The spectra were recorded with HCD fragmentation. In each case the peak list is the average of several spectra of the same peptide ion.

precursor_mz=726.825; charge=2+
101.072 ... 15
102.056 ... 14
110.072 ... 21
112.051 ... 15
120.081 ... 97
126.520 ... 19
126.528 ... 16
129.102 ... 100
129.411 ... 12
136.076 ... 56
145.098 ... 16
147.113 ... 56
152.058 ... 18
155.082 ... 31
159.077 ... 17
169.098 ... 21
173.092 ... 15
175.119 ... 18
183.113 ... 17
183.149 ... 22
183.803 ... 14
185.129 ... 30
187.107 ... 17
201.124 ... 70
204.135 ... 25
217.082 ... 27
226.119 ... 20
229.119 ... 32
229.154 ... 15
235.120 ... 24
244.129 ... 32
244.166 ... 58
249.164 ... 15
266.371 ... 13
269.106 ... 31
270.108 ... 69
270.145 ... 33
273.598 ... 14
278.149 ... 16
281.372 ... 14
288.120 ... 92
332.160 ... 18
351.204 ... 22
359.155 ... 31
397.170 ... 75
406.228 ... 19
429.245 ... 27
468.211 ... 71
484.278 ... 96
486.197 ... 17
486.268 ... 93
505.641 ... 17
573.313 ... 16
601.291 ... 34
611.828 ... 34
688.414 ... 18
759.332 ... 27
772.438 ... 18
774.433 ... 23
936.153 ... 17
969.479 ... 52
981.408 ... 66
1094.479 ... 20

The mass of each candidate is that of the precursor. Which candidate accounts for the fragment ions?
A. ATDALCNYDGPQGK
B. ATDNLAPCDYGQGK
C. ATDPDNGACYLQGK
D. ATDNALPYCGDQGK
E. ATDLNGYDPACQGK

Answer: A

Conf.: 0.99
Identified fragments:
- y1, 147.113
- y2, 204.135
- y4, 429.245
- y5, 486.268
- y6, 601.291
- y9, 981.408
- y10, 1094.479
- b2, 173.092
- b3, 288.120
- b4, 359.155
- y1-H2O, 129.102
- y2-NH3, 187.107
- b2-H2O, 155.082
- b3-H2O, 270.108
- a2, 145.098
- Imm-Q, 101.072
- Imm-Y, 136.076